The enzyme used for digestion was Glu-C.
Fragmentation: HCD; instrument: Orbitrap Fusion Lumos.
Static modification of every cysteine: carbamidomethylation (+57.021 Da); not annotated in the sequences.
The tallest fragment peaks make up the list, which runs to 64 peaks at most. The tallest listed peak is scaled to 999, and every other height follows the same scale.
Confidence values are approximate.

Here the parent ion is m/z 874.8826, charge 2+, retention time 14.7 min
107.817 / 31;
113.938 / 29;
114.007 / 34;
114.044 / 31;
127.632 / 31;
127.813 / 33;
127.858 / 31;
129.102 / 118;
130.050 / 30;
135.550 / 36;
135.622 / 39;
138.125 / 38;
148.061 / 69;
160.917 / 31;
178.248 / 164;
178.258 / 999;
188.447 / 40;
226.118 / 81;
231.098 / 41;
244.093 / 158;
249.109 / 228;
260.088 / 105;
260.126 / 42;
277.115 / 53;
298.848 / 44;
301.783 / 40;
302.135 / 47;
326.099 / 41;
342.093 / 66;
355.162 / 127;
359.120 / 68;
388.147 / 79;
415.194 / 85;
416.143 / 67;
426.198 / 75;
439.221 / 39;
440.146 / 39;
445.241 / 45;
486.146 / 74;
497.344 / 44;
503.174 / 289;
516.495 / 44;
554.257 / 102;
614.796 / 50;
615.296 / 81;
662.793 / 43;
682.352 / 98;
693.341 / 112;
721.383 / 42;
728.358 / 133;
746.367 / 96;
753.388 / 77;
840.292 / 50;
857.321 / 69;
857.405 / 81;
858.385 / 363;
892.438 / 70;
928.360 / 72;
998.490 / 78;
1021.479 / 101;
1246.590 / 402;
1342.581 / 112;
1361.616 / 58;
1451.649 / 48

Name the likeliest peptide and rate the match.
SGDQDPQEAQKASSATE, very strong

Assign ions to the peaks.
130.05 y1-H2O, 148.06 y1, 231.10 y2-H2O, 249.11 y2, 260.09 b3, 260.13 internal SAT, 302.14 y3-H2O, 355.16 internal PQE, 359.12 internal DQD, 388.15 b4, 416.14 internal GDQD, 426.20 internal PQEA, 486.15 b5-NH3, 503.17 b5, 554.26 internal PQEAQ, 614.80 y12-H2O^2+, 662.79 b13-H2O^2+, 682.35 internal PQEAQK, 693.34 y7, 840.29 b8-NH3, 857.32 b8, 892.44 y9, 928.36 b9, 1021.48 y10, 1246.59 y12, 1342.58 b13, 1361.62 y13

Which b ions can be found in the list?
b3, b4, b5, b8, b9 and b13.